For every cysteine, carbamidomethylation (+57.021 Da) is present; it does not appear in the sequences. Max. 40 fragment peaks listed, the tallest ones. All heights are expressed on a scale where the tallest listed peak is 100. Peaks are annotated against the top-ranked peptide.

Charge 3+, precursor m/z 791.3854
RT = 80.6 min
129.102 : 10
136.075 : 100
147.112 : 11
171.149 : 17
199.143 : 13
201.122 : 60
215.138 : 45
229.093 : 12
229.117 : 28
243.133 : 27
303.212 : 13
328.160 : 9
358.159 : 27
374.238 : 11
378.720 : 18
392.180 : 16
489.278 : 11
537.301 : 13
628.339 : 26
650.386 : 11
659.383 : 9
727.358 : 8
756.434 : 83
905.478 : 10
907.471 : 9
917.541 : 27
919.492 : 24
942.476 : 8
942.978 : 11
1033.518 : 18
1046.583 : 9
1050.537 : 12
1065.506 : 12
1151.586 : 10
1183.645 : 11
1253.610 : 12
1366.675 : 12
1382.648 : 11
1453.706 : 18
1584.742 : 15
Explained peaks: y1+ 147.112, y3+ 374.238, y4+ 537.301, y5+ 650.386, y8+ 917.541, y9+ 1046.583, y10+ 1183.645, y16++ 942.476, y18++ 1065.506, b2+ 243.133, b3+ 358.159, y1-H2O+ 129.102, a2+ 215.138, immonium Y 136.075, y16++ iso1 942.978
Putative peptide: IEDMAM[Oxidation]MTHLHEPAVLYNLK, 0.50; alternatively IEDMAMM[Oxidation]THLHEPAVLYNLK, 0.45
Measured neutral mass: 2371.134 Da

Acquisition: The sample material stems from Mus musculus. The study examines how pancreatic cancer-induced cachexia changes the active kinome of skeletal muscle. Mice received orthotopic pancreatic cancer cells or a sham surgery. Quadriceps muscle was collected when tumour-bearing mice showed cachexia and was profiled by kinase inhibitor bead enrichment and LC-MS/MS. Experimental condition: strain: C57BL/6J; material: quadriceps muscle; extract: multiplexed kinase inhibitor bead enrichment. Digestion: trypsin. Instrument: Q Exactive HF, HCD.